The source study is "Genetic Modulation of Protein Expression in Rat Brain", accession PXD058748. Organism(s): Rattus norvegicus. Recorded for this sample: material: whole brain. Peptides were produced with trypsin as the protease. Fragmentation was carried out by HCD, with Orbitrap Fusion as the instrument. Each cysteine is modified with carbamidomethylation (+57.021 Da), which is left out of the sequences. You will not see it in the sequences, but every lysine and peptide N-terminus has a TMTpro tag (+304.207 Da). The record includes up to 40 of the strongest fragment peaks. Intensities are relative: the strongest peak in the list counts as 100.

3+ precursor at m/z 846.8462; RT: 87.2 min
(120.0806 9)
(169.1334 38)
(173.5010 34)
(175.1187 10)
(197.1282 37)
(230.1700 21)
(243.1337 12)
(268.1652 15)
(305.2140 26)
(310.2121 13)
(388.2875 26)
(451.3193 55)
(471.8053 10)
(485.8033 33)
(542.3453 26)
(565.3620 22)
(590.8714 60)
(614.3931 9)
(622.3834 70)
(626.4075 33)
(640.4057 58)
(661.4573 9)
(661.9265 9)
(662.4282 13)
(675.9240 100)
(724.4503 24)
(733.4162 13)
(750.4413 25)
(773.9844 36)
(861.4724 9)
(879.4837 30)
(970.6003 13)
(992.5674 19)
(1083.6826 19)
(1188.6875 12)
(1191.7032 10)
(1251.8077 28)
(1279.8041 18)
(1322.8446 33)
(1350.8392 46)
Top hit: GLRPLELPVAPVIEQGNK
How sure: firm, 99%
Modifications: only the fixed ones
Precursor error: -0.9 ppm
Matched intensity: 83%
Source protein: Spindlin interactor and repressor of chromatin binding (Spindoc, A0A0G2KB48)
Protein positions: 197-214
Taxon: Rattus norvegicus
Fragment assignments: 169.1334 int(PV-CO) | 197.1282 int(PV) | 243.1337 int(LE) | 268.1652 int(PVA) | 305.2140 intact tag | 310.2121 int(LPV) | 451.3193 y1 | 485.8033 b6²⁺ | 542.3453 b7²⁺ | 565.3620 y2 | 590.8714 b8²⁺ | 614.3931 b3-NH3 | 622.3834 y3 | 640.4057 b9²⁺ | 675.9240 b10²⁺ | 724.4503 b11²⁺ | 733.4162 y4-NH3 | 750.4413 y4 | 773.9844 b12²⁺ | 861.4724 y5-H2O | 879.4837 y5 | 970.6003 b6 | 992.5674 y6 | 1083.6826 b7 | 1188.6875 y8 | 1251.8077 a9 | 1279.8041 b9 | 1322.8446 a10 | 1350.8392 b10